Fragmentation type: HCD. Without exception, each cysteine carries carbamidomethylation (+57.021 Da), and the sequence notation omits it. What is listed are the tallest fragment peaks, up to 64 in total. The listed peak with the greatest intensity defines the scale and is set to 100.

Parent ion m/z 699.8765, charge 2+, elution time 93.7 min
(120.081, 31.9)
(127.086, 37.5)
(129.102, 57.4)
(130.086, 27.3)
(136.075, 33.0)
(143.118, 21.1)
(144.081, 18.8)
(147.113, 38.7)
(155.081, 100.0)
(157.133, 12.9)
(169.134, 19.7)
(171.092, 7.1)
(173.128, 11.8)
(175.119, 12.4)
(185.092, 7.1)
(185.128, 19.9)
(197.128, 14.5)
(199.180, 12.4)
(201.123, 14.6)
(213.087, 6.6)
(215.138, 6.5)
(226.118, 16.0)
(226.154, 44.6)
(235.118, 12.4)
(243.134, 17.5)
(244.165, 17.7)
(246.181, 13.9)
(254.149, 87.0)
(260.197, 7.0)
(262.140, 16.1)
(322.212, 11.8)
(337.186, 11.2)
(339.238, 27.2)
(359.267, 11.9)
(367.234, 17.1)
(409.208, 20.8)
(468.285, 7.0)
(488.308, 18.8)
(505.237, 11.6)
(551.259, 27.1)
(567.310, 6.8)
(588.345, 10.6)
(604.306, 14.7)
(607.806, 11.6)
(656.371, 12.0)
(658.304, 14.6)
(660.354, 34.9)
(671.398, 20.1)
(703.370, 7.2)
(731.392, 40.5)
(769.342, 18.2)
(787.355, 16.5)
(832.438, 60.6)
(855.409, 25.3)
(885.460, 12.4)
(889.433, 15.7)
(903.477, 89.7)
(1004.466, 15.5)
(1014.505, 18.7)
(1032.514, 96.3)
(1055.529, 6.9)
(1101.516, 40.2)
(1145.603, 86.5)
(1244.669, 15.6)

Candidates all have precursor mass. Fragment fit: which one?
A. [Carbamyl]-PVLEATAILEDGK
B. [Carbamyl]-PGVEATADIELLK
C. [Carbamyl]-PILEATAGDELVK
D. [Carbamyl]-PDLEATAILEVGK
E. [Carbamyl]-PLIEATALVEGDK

Answer: C ([Carbamyl]-PILEATAGDELVK). b and y ions matched to peaks: 1 for A, 2 for B, 13 for C, 1 for D and 11 for E.

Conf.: 99%
Labelled peaks:
129.102,y1-H2O
130.086,y1-NH3
147.113,y1
215.138,int(LE-CO)
226.154,a2
243.134,int(LE)
246.181,y2
254.149,b2
339.238,a3
359.267,y3
367.234,b3
488.308,y4
567.310,b5
660.354,y6
731.392,y7
832.438,y8
885.460,y9-H2O
903.477,y9
1014.505,y10-H2O
1032.514,y10
1145.603,y11